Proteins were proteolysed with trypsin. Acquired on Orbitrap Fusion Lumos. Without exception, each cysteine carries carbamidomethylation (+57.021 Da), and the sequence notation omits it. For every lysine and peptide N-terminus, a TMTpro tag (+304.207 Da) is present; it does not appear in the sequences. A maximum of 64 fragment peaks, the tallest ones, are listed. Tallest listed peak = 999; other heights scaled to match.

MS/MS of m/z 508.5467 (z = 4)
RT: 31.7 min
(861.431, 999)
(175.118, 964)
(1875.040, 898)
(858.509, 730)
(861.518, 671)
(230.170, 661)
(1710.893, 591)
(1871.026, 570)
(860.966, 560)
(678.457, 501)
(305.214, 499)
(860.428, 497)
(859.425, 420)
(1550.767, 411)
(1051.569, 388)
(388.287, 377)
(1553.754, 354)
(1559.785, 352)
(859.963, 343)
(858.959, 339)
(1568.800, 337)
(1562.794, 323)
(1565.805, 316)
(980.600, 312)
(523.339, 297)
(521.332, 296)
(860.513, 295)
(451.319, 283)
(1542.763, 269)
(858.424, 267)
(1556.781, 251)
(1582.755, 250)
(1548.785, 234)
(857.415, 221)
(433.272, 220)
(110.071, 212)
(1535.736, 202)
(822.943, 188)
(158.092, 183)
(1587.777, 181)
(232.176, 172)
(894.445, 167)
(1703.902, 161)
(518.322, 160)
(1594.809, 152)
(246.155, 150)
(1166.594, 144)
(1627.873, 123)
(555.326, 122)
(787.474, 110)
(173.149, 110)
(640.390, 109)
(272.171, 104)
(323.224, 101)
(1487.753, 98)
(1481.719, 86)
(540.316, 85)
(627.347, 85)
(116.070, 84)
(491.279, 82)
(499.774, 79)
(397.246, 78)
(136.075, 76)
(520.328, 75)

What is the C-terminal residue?
Arginine (R)

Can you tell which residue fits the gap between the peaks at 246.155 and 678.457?
Peak-to-peak difference 432.302; matches lysine (K) with a TMTpro tag, residue mass 432.302.

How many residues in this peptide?
The peptide is 9 residues long.

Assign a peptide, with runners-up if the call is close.
QKDEEDKAR, probability 0.99

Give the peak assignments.
175.118  y1
678.457  y3
305.214  cleaved tag
1051.569  y6
980.600  b3
433.272  b1
158.092  y1-NH3
246.155  y2
1166.594  y7
555.326  b4++
397.246  y4++